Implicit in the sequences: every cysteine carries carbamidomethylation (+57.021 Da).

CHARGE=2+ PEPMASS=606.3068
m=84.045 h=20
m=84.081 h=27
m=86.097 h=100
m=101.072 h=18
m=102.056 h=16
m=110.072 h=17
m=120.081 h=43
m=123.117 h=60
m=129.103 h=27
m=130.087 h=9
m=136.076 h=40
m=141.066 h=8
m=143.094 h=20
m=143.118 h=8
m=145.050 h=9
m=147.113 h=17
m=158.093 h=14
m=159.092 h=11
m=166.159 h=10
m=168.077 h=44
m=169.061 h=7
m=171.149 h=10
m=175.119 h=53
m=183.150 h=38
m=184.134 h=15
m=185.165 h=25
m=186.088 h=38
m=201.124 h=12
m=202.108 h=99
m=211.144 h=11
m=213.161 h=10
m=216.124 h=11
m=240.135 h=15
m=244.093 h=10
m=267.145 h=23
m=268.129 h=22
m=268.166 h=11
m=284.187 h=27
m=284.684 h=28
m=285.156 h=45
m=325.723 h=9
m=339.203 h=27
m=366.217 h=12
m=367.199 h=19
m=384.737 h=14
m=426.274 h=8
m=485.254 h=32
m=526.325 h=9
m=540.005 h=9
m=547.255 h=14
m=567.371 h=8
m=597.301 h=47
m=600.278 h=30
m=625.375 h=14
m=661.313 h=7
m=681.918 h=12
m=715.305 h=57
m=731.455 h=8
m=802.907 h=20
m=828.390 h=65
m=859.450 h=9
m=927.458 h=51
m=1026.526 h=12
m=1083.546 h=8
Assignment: QGVVIDDYFR
P(correct): 99%
Modifications: none; Precursor error: +0.7 ppm; Share of listed intensity explained: 55%; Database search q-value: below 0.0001; Source protein: Mercuric reductase (Esi_0006_0185, D8LQL6); Position in protein: 384-393; Protein's organism: Ectocarpus siliculosus; Observed mass: 1210.599 Da; Residues the ladder does not order: Y8-F9
Fragment annotation: 175.119 y1; 485.254 y3; 600.278 y4; 715.305 y5; 828.390 y6; 927.458 y7; 1026.526 y8; 1083.546 y9; 186.088 b2; 285.156 b3; 168.077 b2-H2O; 169.061 b2-NH3; 267.145 b3-H2O; 268.129 b3-NH3; 366.217 b4-H2O; 367.199 b4-NH3; 101.072 a1; 158.093 a2; 597.301 precursor-H2O^2; 185.165 internal-VI-CO; 213.161 internal-VI; 84.045 imm Q-NH3; 86.097 imm L/I; 120.081 imm F; 136.076 imm Y

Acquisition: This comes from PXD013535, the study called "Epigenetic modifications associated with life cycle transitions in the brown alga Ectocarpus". Sample source (organism): Ectocarpus siliculosus. The sample: strain: Ec32; material: histones from isolated nuclei; extract: acid-extracted histones, SDS-PAGE gel band, protease digest. Proteins were digested with trypsin. The fragmentation method was HCD, and the measurements were made on Q Exactive HF-X.